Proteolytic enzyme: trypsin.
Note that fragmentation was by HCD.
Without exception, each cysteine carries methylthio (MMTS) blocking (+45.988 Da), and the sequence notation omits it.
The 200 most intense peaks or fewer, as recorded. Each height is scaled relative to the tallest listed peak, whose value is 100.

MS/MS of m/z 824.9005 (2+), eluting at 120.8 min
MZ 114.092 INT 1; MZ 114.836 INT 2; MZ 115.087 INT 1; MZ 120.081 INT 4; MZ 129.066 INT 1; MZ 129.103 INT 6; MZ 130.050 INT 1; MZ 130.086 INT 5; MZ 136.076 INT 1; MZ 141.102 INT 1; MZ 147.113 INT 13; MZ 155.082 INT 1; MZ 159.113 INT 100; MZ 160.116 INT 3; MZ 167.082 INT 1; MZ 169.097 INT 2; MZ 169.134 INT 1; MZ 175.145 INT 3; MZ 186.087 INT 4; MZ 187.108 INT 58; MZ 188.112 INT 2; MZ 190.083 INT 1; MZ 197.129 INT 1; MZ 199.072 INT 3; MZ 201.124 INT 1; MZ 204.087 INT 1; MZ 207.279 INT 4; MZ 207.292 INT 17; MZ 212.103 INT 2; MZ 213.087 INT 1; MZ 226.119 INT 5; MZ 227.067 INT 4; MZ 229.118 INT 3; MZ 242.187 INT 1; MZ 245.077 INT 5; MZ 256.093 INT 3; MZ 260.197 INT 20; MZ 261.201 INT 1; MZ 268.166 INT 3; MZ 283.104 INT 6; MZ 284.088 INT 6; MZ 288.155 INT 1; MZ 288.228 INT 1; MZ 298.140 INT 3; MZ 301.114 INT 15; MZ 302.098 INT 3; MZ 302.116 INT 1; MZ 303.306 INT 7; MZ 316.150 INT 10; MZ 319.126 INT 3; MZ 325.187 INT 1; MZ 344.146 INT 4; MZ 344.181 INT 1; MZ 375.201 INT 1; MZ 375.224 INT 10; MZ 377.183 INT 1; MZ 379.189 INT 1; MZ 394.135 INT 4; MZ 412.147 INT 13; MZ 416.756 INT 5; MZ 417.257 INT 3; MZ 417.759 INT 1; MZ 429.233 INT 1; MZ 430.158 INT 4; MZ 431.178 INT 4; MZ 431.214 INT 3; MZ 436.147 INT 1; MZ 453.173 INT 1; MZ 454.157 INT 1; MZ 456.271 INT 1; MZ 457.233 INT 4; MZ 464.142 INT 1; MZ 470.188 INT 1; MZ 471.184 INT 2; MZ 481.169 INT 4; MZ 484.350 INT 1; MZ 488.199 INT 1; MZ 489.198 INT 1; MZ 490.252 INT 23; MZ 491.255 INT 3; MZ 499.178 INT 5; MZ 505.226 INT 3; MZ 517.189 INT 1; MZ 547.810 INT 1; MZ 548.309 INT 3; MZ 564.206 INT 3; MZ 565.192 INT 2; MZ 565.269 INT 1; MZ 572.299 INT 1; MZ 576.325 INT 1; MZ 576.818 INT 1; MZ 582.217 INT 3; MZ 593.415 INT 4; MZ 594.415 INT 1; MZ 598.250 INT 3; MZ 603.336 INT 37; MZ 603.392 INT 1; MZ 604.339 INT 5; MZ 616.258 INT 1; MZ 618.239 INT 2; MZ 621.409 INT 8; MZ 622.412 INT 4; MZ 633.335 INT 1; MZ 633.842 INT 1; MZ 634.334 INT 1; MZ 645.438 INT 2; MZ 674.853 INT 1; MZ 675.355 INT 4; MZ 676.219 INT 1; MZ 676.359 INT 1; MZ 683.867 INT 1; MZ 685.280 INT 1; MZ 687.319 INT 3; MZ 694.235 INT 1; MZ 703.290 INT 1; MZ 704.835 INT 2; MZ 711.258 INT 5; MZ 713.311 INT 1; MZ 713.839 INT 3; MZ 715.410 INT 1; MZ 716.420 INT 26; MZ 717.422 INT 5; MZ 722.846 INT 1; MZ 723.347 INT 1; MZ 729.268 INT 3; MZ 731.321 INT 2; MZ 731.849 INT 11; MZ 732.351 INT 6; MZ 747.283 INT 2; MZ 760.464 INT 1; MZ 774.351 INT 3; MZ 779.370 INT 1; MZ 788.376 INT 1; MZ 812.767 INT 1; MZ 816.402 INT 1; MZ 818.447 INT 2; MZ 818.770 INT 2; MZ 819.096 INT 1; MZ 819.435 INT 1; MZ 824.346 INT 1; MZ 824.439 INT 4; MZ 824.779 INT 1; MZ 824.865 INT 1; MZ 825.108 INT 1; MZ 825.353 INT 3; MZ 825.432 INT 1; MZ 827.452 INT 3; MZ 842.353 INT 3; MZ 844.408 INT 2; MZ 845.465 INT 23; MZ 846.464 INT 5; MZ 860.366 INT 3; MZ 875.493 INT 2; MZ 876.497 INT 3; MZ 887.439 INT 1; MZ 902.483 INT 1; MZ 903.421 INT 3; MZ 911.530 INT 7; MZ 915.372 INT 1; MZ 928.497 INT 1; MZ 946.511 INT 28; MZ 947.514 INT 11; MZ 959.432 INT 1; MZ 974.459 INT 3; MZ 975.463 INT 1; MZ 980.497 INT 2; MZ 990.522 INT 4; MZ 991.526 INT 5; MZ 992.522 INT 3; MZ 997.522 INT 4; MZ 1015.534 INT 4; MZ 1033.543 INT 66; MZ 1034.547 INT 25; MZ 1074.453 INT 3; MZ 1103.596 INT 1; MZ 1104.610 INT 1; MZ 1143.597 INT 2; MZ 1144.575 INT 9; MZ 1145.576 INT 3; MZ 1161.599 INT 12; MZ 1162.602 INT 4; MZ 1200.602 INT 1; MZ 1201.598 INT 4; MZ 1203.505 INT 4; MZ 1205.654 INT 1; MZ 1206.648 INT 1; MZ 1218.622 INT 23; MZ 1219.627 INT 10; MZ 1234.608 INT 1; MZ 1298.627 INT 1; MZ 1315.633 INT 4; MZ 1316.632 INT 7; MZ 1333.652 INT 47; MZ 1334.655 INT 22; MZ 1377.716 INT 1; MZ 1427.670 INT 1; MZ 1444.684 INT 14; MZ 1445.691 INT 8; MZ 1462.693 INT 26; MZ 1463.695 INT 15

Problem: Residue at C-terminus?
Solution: Lysine, written K.

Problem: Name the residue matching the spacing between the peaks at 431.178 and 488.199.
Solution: Subtraction gives 57.021, which matches the residue mass of glycine (G) (57.021).

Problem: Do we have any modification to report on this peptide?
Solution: Modified: yes (deamidation on N4).

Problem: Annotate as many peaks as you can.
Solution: 147.113 y1 +K, 260.197 y2 +L, 375.224 y3 +D, 490.252 y4 +D, 603.336 y5 +L, 716.420 y6 +I, 845.465 y7 +E, 946.511 y8 +T, 1033.543 y9 +S, 1161.599 y10 +Q, 1218.622 y11 +G, 1333.652 y12 +N(+0.98), 1462.693 y13 +E, 731.849 y13(2+), 187.108 b2 +SV, 316.150 b3 +E, 431.178 b4 +N(+0.98), 488.199 b5 +G, 616.258 b6 +Q, 703.290 b7 +S, 129.103 y1-H2O, 130.086 y1-NH3, 242.187 y2-H2O, 827.452 y7-H2O, 928.497 y8-H2O, 1015.534 y9-H2O, 1143.597 y10-H2O, 1144.575 y10-NH3, 572.299 y10-H2O(2+), 1200.602 y11-H2O, 1201.598 y11-NH3, 1315.633 y12-H2O, 1316.632 y12-NH3, 1444.684 y13-H2O, 722.846 y13-H2O(2+), 169.097 b2-H2O, 298.140 b3-H2O, 470.188 b5-H2O, 598.250 b6-H2O, 685.280 b7-H2O, 915.372 b9-H2O, 159.113 a2, 288.155 a3, 186.087 int GQ, 201.124 int VE-CO, 227.067 int EN(+0.98)-H2O, 229.118 int VE, 245.077 int EN(+0.98), 284.088 int EN(+0.98)G-H2O, 301.114 int N(+0.98)GQ, 302.098 int EN(+0.98)G, 344.146 int VEN(+0.98), 344.181 int TEI, 430.158 int EN(+0.98)GQ, 431.214 int STEI, 457.233 int ILDD, 160.116 a2 13C, 188.112 b2 13C, 261.201 y2 13C, 302.116 int N(+0.98)GQ 13C, 491.255 y4 13C, 604.339 y5 13C, 717.422 y6 13C, 723.347 y13-H2O(2+) 13C, 732.351 y13(2+) 13C, 846.464 y7 13C, 947.514 y8 13C, 1034.547 y9 13C, 1145.576 y10-NH3 13C, 1162.602 y10 13C, 1219.627 y11 13C, 1334.655 y12 13C, 1445.691 y13-H2O 13C, 1463.695 y13 13C

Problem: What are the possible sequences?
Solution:
1. SVEN(+0.98)GQSTEILDDLK: 99%

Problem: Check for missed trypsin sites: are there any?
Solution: None were missed.

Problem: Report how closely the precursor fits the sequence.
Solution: The error is +1.5 ppm relative to the theoretical m/z of 824.8992.

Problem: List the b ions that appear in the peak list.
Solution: b2, b3, b4, b5, b6 and b7.

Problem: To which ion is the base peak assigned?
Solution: m/z 159.113 corresponds to a2, i.e. the first 2 residues (SV), charge 1+, minus CO.